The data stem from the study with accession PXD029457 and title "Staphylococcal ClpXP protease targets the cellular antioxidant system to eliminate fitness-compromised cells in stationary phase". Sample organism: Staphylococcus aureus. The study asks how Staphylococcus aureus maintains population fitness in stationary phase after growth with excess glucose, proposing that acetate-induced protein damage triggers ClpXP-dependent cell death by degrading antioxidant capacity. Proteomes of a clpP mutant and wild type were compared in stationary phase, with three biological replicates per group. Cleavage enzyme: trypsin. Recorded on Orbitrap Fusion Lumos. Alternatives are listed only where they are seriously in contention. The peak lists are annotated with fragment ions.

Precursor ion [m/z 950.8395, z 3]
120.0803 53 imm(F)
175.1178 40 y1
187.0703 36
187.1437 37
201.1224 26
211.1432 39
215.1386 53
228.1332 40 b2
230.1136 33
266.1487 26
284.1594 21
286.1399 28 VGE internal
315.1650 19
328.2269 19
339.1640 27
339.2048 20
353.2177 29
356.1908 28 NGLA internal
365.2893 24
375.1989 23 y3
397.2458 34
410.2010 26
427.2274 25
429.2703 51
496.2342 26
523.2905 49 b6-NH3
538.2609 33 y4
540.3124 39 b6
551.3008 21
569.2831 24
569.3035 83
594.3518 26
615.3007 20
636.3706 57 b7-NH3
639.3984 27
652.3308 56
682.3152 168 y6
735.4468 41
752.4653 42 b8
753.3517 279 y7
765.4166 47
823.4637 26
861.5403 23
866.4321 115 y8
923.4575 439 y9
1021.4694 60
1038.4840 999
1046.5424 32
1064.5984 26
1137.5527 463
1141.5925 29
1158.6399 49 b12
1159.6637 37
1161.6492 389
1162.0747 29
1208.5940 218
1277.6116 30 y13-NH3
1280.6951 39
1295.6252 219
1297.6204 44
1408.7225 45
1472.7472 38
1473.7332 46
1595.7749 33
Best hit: LNGLAALVTTFGVGELSAVNGIAGSYAER
P(correct): 90%
Could also be: none in contention
Theoretical neutral mass: 2849.4923 Da
Precursor mass error: +1.5 ppm
Bond coverage: 11 of 28
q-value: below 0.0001